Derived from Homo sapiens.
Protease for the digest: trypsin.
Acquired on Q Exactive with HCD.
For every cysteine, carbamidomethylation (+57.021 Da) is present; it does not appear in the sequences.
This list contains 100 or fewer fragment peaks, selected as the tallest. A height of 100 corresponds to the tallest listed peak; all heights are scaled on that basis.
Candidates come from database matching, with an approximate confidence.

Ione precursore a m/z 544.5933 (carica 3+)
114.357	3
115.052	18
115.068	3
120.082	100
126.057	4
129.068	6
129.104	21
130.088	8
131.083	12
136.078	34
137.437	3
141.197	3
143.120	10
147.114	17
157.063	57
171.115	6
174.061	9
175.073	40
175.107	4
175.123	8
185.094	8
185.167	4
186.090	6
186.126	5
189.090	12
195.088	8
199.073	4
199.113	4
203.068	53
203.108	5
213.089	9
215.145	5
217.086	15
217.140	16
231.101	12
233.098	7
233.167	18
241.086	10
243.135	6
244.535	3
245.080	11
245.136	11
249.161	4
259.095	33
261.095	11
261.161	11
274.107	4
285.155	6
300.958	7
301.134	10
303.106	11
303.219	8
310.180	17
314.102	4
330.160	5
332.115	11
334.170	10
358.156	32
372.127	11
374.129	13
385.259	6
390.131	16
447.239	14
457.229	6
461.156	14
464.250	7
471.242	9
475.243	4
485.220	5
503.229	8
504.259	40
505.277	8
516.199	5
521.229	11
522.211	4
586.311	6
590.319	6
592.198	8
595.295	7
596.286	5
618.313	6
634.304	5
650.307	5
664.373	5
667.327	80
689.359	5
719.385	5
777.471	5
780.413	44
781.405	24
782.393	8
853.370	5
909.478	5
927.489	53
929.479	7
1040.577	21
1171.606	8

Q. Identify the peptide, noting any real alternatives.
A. SDEEMLFIYGHYK
Assignment confidence: near certain, 99%

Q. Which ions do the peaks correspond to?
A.
m/z 120.08: F immonium
m/z 129.10: y1-H2O+
m/z 130.09: y1-NH3+
m/z 136.08: Y immonium
m/z 147.11: y1+
m/z 175.07: a2+
m/z 195.09: internal-GH
m/z 203.07: b2+
m/z 217.09: internal-DE-CO
m/z 217.14: internal-ML-CO
m/z 231.10: internal-EE-CO
m/z 233.10: internal-EM-CO
m/z 233.17: internal-LF-CO
m/z 241.09: internal-EE-H2O
m/z 245.08: internal-DE
m/z 245.14: internal-ML
m/z 259.10: internal-EE
m/z 261.10: internal-EM
m/z 261.16: internal-LF
m/z 301.13: internal-HY
m/z 310.18: y2+
m/z 314.10: b3-H2O+
m/z 332.12: b3+
m/z 334.17: y5++
m/z 358.16: internal-YGH
m/z 447.24: y3+
m/z 461.16: b4+
m/z 464.25: y7++
m/z 471.24: internal-IYGH
m/z 504.26: y4+
m/z 586.31: y9++
m/z 592.20: b5+
m/z 650.31: y5-NH3+
m/z 667.33: y5+
m/z 780.41: y6+
m/z 927.49: y7+
m/z 1040.58: y8+
m/z 1171.61: y9+

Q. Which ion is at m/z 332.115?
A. m/z: 332.115 | Ion: b3+ | Description: the first 3 residues (SDE), charge 1+

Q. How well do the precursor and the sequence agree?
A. The mass error is +14.9 ppm, as the calculated m/z is 544.5852.

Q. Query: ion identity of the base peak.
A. That peak, m/z 120.082, is F immonium: the immonium ion of phenylalanine.